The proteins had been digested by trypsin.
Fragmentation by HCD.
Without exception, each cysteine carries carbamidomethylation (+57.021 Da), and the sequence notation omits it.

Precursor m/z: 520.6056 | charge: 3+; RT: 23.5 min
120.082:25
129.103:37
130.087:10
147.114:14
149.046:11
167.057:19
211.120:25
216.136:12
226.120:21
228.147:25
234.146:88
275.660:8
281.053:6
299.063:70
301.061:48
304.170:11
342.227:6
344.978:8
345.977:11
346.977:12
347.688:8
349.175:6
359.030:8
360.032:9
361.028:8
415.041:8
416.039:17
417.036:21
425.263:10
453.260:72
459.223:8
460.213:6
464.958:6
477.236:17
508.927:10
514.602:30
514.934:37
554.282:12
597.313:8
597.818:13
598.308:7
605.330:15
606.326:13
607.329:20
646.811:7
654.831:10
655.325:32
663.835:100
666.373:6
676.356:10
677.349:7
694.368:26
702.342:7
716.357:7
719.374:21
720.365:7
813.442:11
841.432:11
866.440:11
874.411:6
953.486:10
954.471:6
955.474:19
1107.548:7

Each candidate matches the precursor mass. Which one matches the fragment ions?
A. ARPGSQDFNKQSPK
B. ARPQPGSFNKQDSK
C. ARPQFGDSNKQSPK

ARPQPGSFNKQDSK, candidate B. Totals of matched b and y ions: 3 for A, 21 for B and 5 for C.

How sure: firm
Identified fragments: y1 +K 147.11; y2 +S 234.15; y3 +D 349.18; y4 +Q 477.24; y5 +K 605.33; y6 +N 719.37; y7 +F 866.44; y8 +S 953.49; y10 +PG 1107.55; y10++ 554.28; b2 +AR 228.15; b4 +PQ 453.26; b5++ +P 275.66; b6 +G 607.33; b6++ 304.17; b7 +S 694.37; b7++ 347.69; b8 +F 841.43; b9 +N 955.47; b11++ +KQ 606.33; b12++ +D 663.84; y1-H2O 129.10; y1-NH3 130.09; y2-H2O 216.14; y4-H2O 459.22; y4-NH3 460.21; y6-NH3 702.34; b2-NH3 211.12; b7-H2O 676.36; b7-NH3 677.35; b11-H2O++ 597.31; b12-H2O++ 654.83; b12-NH3++ 655.33; a4 425.26; a7 666.37; a8 813.44; prec-H2O+++ 514.60; prec-NH3+++ 514.93; PQ internal 226.12; imm. F 120.08